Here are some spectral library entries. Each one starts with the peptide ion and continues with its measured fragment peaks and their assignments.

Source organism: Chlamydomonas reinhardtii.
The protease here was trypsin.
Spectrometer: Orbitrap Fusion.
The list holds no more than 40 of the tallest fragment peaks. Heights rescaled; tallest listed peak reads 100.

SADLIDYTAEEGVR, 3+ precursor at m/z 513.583
109.0649=18
109.0759=17
111.0806=22
115.0757=18
119.0816=29
120.0809=64
123.0805=53
129.1022=25
131.0809=88 [a_2+]
136.0754=89 [Imm-Y]
140.0817=28
145.0972=16
147.1129=24
157.1342=16
159.0761=27 [b_2+]
169.0852=30
175.1187=54 [y_1+]
201.1226=27
263.1017=30
274.1036=29 [b_3+]
331.2064=32 [y_3+]
460.2485=58 [y_4+]
579.2360=59
589.2919=61 [y_5+]
650.2723=78
660.3315=100 [y_6+]
761.3737=52 [y_7+]
763.3555=48
Estimated confidence: near certain